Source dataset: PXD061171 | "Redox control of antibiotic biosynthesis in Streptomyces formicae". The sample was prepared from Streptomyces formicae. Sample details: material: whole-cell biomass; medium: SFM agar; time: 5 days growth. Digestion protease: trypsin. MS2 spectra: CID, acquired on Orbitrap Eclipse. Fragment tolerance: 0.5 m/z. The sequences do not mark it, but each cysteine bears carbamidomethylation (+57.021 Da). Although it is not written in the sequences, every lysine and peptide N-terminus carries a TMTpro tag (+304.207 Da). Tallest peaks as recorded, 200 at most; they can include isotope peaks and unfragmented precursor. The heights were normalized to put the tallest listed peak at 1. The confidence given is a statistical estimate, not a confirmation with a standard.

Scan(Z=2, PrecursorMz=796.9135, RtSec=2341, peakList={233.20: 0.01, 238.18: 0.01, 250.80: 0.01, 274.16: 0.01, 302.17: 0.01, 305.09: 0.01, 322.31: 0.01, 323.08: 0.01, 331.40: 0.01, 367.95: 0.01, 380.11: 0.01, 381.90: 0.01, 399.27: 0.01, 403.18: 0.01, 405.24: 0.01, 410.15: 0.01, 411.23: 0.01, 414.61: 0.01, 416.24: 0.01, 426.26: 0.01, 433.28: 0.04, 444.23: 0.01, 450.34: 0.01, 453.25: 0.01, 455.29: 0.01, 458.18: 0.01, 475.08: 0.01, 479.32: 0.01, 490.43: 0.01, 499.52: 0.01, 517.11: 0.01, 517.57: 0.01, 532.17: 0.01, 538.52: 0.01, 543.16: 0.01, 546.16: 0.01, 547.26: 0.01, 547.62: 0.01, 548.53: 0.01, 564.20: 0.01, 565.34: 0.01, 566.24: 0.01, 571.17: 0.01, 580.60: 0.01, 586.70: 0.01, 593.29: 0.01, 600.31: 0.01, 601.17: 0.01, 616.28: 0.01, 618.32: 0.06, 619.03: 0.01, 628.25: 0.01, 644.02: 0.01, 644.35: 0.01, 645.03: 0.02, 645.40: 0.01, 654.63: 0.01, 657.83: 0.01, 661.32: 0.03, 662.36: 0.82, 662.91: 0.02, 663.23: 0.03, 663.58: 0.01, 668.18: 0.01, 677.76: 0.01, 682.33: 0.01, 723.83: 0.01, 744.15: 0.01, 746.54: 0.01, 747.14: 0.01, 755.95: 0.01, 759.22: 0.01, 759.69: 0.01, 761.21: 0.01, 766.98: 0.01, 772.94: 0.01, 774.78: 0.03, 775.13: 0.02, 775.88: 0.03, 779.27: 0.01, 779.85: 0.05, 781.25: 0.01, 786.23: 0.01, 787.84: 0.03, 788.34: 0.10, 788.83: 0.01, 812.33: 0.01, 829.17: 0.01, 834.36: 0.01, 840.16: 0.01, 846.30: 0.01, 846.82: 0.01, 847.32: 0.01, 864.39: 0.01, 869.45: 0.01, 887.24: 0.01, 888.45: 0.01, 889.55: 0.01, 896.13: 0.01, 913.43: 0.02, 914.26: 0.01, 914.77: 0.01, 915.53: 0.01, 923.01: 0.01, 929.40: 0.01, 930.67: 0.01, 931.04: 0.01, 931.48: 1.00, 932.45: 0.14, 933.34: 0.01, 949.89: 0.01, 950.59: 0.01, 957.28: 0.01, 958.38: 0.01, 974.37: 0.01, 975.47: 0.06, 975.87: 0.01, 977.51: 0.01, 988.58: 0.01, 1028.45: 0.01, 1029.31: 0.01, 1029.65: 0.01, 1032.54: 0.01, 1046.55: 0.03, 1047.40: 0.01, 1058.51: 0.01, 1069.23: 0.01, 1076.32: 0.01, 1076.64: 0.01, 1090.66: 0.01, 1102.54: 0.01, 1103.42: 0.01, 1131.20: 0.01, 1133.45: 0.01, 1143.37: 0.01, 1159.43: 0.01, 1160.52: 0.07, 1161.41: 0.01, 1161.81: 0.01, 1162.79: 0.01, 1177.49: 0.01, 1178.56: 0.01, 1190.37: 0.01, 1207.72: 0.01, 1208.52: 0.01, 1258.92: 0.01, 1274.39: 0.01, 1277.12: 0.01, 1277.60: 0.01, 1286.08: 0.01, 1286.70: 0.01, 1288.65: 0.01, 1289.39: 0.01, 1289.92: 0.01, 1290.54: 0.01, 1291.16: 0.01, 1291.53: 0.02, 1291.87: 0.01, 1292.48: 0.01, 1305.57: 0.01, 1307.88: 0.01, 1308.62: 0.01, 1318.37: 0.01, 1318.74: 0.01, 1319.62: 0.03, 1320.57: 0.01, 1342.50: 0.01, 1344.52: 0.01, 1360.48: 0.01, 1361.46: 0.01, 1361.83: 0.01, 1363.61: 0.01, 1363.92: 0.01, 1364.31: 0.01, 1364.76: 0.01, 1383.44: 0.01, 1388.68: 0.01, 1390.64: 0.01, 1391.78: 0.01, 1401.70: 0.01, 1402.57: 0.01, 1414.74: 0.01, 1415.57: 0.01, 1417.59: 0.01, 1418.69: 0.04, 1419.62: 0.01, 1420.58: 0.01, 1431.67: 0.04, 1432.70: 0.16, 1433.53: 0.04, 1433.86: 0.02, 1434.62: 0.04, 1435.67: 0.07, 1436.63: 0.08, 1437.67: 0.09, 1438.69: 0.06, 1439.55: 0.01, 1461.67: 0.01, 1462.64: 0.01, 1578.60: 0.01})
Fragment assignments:
* 618.32 = y(5)
* 931.48 = y(8) +PSE
* 1046.55 = y(9) +D
* 433.28 = b(1) +Q
* 662.36 = b(3) +ND
* 975.47 = b(6) +PSE
* 1418.69 = b(10)
* 787.84 = p-H2O²⁺
* 932.45 = y(8) 13C
* 1047.40 = y(9) 13C
* 1419.62 = b(10) 13C
Best candidate: QNDPSETTQLR (0.99)
Modified residues: only the fixed ones
Formula: C59[13C]7H110N18[15N]2O25
Monoisotopic mass: 1591.8127 Da
Source protein: Dolichol-phosphate mannosyltransferase in lipid-linked oligosaccharide synthesis cluster (KY5_2988, A0A291Q908)
Position in protein: 10-20
Protein's organism: Streptomyces formicae
Measured neutral mass: 1591.812 Da
Residues whose order the peaks leave open: P4-E6, T7-L10